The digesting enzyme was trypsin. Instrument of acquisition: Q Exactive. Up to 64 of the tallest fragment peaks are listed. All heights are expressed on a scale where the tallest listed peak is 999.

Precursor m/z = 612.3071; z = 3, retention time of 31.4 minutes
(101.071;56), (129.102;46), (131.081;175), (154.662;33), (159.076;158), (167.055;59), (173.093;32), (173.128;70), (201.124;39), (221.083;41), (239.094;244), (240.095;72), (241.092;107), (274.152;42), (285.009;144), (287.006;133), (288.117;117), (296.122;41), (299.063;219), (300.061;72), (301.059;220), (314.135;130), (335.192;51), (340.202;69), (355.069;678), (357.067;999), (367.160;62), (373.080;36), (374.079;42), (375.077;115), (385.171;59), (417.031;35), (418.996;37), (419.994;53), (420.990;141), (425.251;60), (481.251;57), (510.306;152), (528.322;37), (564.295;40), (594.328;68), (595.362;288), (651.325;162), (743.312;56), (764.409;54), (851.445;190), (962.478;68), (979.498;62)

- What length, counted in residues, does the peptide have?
  Peptide length = 18 residues.

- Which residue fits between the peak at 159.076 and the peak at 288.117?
  The separation is 129.041, consistent with glutamate (E) at residue mass 129.043.

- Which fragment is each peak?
  y8: 851.445
a2: 131.081
y6: 651.325
b2: 159.076
internal PDT: 314.135
b3: 288.117
y9-NH3: 962.478
y9: 979.498
internal APDT: 385.171
y9-H2O 2+: 481.251
b8: 743.312
imm. Q: 101.071
y7: 764.409
y3: 335.192
y1-H2O: 129.102
internal PDT-H2O: 296.122
y5: 564.295

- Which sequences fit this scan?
  SAEAPDTAIQSLSTQSTK (prob. 0.99)

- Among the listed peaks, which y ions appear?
  y3, y5, y6, y7, y8 and y9.